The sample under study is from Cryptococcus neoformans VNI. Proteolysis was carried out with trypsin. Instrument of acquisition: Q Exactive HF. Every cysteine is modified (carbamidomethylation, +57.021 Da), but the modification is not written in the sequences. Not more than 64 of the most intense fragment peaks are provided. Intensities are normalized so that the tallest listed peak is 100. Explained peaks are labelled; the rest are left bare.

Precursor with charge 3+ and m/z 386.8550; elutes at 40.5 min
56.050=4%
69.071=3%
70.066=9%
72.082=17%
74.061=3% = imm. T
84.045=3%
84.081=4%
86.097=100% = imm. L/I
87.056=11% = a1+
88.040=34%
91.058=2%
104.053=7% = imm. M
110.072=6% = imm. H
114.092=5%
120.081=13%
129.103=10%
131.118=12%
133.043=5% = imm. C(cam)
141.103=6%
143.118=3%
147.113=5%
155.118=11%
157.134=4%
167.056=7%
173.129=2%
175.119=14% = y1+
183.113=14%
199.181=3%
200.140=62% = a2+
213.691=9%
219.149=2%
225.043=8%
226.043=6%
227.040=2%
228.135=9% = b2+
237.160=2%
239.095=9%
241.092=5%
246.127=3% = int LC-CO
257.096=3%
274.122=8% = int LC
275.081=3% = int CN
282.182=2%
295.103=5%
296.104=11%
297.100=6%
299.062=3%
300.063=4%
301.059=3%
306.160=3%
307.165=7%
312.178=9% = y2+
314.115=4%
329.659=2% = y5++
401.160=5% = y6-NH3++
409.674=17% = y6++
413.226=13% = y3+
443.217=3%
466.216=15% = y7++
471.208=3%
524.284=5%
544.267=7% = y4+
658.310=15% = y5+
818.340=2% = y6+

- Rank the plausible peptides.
  1) NILCNMTHR | 99%